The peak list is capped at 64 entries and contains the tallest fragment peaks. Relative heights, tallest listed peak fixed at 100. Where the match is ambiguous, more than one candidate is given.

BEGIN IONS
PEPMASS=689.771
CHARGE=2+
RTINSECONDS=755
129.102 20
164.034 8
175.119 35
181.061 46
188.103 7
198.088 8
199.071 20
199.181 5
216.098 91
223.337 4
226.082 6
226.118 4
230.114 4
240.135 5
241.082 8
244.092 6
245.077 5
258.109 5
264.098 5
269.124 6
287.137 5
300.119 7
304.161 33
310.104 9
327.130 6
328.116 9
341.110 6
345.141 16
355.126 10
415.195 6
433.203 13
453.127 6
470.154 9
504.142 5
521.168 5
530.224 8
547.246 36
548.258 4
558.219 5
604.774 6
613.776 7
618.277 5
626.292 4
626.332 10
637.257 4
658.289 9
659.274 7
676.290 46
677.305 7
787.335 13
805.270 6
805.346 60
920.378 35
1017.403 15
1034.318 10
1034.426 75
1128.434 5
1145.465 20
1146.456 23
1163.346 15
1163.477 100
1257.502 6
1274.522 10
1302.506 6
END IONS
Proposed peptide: SQENDEENEER [0.99]
Modifications: none; Elemental formula: C51H79N17O28; Cleavages seen: 7 of 10; Protein: Peptidylprolyl isomerase domain and WD repeat-containing protein 1 (PPWD1, Q96BP3); Protein positions: 39-49; Organism: Homo sapiens; Precursor neutral mass: 1377.527 Da; Order not fixed by the main ion series: S1-Q2, N4-E6
Interpreted peaks:
175.119  y1
188.103  a2
198.088  b2-18
199.071  b2-17
216.098  b2
226.082  internal-EN-18
230.114  internal-QE-28
244.092  internal-EN
245.077  internal-DE
258.109  internal-QE
287.137  y2-17
304.161  y2
327.130  b3-18
328.116  b3-17
345.141  b3
415.195  y3-18
433.203  y3
530.224  y4-17
547.246  y4
676.290  y5

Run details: The sample derives from Homo sapiens. Sample conditions: clinical group: histologically normal; time: fetal; material: gut; extract: basic reversed-phase peptide fractionation; method: basic reversed-phase fractionation, LTQ Orbitrap Elite; fraction: 17. The fragments were produced by HCD.